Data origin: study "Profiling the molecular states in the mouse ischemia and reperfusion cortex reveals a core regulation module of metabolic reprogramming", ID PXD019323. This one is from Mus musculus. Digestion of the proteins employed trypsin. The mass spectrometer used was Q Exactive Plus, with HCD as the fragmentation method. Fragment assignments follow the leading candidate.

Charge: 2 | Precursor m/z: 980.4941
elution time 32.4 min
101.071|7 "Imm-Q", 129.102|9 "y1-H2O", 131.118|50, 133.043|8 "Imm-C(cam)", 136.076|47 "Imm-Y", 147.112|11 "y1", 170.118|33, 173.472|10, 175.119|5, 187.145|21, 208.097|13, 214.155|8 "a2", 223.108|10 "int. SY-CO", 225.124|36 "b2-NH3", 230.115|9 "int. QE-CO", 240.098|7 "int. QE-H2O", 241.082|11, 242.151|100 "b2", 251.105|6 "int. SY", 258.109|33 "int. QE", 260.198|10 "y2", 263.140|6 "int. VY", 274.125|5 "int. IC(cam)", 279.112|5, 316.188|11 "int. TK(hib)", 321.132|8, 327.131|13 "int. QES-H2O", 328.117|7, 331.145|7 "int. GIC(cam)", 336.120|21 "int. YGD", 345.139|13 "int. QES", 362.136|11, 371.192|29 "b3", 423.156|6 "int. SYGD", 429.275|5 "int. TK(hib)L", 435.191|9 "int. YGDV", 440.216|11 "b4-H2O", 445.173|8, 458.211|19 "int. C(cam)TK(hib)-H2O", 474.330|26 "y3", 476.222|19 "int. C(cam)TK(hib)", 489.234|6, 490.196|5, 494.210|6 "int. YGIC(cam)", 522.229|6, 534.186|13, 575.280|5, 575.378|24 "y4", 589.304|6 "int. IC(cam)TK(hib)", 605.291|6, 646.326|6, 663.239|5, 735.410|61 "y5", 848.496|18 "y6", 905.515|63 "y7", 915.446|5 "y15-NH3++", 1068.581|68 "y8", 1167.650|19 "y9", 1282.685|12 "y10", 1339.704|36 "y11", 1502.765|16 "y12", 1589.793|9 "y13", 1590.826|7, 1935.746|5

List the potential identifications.
IQESYGDVYGIC(cam)TK(hib)LK
How sure: 90%

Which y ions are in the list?
y1, y2, y3, y4, y5, y6, y7, y8, y9, y10, y11, y12 and y13.

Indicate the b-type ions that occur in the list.
b2 and b3.

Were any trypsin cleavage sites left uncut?
Missed cleavages: none.